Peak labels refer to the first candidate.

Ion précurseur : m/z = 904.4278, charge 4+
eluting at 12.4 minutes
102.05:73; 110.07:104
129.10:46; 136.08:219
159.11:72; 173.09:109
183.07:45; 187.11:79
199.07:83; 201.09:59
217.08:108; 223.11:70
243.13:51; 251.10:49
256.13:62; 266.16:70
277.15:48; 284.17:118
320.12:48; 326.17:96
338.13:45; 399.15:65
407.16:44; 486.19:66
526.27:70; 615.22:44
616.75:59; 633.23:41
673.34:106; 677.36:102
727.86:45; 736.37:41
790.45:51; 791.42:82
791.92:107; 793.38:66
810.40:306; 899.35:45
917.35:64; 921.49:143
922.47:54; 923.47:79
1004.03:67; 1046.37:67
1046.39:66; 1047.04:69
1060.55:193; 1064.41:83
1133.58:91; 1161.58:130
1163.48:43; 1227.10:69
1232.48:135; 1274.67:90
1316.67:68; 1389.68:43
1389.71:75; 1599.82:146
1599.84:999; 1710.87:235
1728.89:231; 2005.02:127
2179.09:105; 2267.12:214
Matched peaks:
284.17: y2
526.27: y4
673.34: y5
810.40: y6
923.47: y7
1060.55: y8
1161.58: y9
1274.67: y10
1389.71: y11
1599.84: y13
1728.89: y14
921.49: y15++
2005.02: y16
2179.09: y18
1133.58: y19++
201.09: b2
633.23: b6
1064.41: b10
1163.48: b11
129.10: y1-H2O
266.16: y2-H2O
793.38: y6-NH3
791.42: y13-H2O++
791.92: y13-NH3++
1710.87: y14-H2O
183.07: b2-H2O
399.15: b4-H2O
486.19: b5-H2O
615.22: b6-H2O
917.35: b9-H2O
1046.39: b10-H2O
1232.48: b12-H2O
102.05: a1
173.09: a2
159.11: int(VS-CO)
187.11: int(VS)
199.07: int(TD-H2O)
217.08: int(TD)
223.11: int(SY-CO)
243.13: int(LE)
251.10: int(SY)
277.15: int(YL)
320.12: int(SSY-H2O)
326.17: int(PLD)
338.13: int(SSY)
677.36: int(PLDLTH)
110.07: imm H
136.08: imm Y
Possible identities: {"EATDSETNSEVSVSSSYLEPLDLTHIHFNQHK": "99%"}
Modified residues: none; Elemental formula: C155H236N42O58; Monoisotopic mass: 3613.6809 Da; Backbone bonds with an ion: 19 of 31; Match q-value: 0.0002; Neutral mass: 3613.682 Da

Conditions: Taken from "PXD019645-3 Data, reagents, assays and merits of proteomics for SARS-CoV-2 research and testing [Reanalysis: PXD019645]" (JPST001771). Experimental condition: material: cells. enzyme=trypsin. Source instrument: Orbitrap Fusion Lumos.